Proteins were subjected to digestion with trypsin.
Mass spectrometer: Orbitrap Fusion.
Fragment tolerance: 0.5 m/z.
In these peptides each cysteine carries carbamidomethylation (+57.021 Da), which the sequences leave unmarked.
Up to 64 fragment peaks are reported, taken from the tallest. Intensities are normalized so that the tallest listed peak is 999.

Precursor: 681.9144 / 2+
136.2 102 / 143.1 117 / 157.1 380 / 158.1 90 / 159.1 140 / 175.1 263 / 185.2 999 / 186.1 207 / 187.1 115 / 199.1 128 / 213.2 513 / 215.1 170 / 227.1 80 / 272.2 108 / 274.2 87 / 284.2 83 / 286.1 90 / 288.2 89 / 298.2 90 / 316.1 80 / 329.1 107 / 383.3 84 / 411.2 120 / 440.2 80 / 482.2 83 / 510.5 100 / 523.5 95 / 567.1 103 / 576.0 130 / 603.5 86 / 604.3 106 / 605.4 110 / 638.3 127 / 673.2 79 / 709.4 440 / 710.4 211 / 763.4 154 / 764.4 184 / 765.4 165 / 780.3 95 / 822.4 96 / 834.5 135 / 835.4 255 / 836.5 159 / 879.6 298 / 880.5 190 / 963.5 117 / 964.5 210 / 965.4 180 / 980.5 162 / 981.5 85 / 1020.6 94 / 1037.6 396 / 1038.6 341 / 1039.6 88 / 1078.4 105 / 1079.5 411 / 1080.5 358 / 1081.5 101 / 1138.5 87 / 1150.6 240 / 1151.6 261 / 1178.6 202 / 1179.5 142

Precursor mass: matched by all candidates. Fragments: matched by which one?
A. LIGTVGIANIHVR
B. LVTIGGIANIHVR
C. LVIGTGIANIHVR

Best fit: C
The matched b and y ions number 11 for A, 11 for B and 14 for C.

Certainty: 99%
Explained peaks: 157.1 y1-H2O | 175.1 y1 | 185.2 a2 | 213.2 b2 | 274.2 y2 | 298.2 a3 | 383.3 b4 | 411.2 y3 | 440.2 y8^2 | 523.5 b6-H2O | 576.0 y11^2 | 638.3 y5 | 709.4 y6 | 710.4 y6 iso1 | 822.4 y7 | 879.6 y8 | 880.5 y8 iso1 | 963.5 y9-NH3 | 980.5 y9 | 981.5 y9 iso1 | 1020.6 y10-NH3 | 1037.6 y10 | 1150.6 y11